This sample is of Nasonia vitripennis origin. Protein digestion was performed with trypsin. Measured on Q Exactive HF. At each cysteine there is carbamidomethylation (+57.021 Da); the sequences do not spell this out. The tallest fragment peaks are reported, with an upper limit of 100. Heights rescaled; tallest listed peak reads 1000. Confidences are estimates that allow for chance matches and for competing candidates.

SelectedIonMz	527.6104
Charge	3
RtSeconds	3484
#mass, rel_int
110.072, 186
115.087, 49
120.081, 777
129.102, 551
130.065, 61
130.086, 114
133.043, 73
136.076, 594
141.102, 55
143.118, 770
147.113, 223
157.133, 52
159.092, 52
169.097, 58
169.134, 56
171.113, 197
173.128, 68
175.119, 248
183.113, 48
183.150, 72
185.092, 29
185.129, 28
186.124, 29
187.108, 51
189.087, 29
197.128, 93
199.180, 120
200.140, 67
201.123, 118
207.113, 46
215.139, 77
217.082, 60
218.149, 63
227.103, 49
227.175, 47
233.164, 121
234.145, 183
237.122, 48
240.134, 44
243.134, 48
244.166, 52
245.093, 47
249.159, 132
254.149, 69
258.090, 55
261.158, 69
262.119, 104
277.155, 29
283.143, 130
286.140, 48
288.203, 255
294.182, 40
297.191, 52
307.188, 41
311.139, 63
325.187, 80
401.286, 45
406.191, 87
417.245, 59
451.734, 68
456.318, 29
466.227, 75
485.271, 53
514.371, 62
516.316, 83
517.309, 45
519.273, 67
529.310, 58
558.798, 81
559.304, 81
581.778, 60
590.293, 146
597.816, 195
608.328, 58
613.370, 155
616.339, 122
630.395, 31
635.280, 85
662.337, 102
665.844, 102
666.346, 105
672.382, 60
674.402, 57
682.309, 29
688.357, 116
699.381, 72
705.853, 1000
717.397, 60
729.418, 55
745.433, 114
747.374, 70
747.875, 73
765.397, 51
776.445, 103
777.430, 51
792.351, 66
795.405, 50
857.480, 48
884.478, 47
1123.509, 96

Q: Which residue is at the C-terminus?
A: R (arginine).

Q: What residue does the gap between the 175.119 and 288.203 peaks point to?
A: Between the peaks lies a gap of 113.084, matching leucine or isoleucine (L/I), for which the residue mass is 113.084.

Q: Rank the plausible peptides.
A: GISEFRDYPVELR
Match probability: 0.90

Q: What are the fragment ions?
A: 705.853 y11++ | 120.081 immonium F | 143.118 a2 | 136.076 immonium Y | 288.203 y2 | 175.119 y1 | 171.113 b2 | 597.816 y9++ | 613.370 y5 | 201.123 int IS | 662.337 y10++ | 197.128 int PV | 516.316 y4 | 215.139 int EL-CO | 173.128 int IS-CO | 217.082 int SE | 417.245 y3 | 169.134 int PV-CO | 183.113 int IS-H2O | 243.134 int EL | 240.134 b3-H2O | 307.188 y5++ | 189.087 int SE-CO
Looks chimeric with: SSLKSPYAACLLIR, charge 3, m/z 526.96; its peaks: 401.286 y3 | 514.371 y4 | 674.402 y5 | 745.433 y6